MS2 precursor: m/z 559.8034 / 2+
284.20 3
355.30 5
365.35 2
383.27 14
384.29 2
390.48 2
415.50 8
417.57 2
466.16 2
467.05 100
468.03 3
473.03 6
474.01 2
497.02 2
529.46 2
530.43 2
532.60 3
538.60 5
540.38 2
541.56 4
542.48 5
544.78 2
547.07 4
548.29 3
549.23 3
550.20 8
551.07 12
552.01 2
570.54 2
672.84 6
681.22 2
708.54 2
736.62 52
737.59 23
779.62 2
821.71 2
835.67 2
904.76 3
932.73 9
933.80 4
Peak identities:
540.38	y4
736.62	y6
835.67	y7
932.73	y8
467.05	y8^2
284.20	b3
383.27	b4
365.35	b4-H2O
708.54	b7-H2O
355.30	a4
551.07	precursor-H2O^2
384.29	b4 isotope
737.59	y6 isotope
933.80	y8 isotope
Best candidate: DAPVPVFFAR [good, 90%]
PTMs: none
Elemental formula: C54H79N13O13
Theoretical neutral mass: 1117.5920 Da
Mass error: +0.2 ppm
Matched intensity: 72%
Order taken from the database: D1-A2, P5-V6, F7-R10

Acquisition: The analysed material came from Selaginella moellendorffii. Sample details: run type: fraction series; material: green tissue; extract: native protein extract, size exclusion chromatography; fraction: SEC fraction 20. The protease here was trypsin. The peptides were measured on Orbitrap Fusion Lumos. Fragment masses are of low resolution, good to about 0.5 m/z.